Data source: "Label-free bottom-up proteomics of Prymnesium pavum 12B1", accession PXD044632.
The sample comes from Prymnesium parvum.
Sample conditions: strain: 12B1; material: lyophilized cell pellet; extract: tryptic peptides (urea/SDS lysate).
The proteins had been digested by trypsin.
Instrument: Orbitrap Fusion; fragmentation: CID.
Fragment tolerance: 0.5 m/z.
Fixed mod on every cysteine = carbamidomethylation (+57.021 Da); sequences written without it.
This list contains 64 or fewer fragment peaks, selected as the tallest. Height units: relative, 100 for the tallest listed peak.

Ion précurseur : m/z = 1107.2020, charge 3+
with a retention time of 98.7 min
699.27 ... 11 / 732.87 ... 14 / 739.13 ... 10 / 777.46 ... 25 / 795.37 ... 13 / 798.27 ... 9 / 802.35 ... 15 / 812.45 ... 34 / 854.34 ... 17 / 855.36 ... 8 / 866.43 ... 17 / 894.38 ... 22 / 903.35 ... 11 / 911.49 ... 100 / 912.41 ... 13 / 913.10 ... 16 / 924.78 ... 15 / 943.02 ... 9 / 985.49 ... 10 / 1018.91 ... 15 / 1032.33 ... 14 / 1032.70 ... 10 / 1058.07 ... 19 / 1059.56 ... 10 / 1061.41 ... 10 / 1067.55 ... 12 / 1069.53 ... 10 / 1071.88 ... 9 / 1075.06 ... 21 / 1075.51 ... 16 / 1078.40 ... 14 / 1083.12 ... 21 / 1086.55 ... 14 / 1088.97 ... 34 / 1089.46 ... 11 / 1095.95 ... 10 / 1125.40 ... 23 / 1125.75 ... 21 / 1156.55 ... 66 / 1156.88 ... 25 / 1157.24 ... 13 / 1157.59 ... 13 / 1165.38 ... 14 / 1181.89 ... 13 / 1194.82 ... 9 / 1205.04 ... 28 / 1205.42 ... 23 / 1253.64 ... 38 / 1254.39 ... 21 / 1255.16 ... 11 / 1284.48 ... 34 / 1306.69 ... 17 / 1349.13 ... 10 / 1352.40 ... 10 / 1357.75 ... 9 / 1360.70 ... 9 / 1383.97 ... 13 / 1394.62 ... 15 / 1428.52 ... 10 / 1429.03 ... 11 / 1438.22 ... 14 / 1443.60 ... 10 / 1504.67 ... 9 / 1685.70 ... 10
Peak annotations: 699.27 b7 | 777.46 y16²⁺ | 795.37 b8-NH3 | 802.35 y8 | 812.45 b8 | 911.49 b9 | 912.41 b9 isotope | 1059.56 y11 | 1067.55 a11 | 1156.55 y12 | 1156.88 y24²⁺ | 1205.04 y25²⁺ | 1284.48 y13 | 1360.70 y28²⁺
Best candidate: NPGAMEVIVPSVDANGNTVAVQPDAASPDGLADK
Chance of being right: 90%
Other candidates: n/a
Mass error: -5.9 ppm
Cleavages seen: 10 of 33
Protein: Uncharacterized protein (AB1Y20_002799, A0AB34JA02)
Residues: 1228-1261
Taxon: Prymnesium parvum
Stretches of unproven order: N1-E6, S11-T18, V19-V21, D24-A26, S27-K34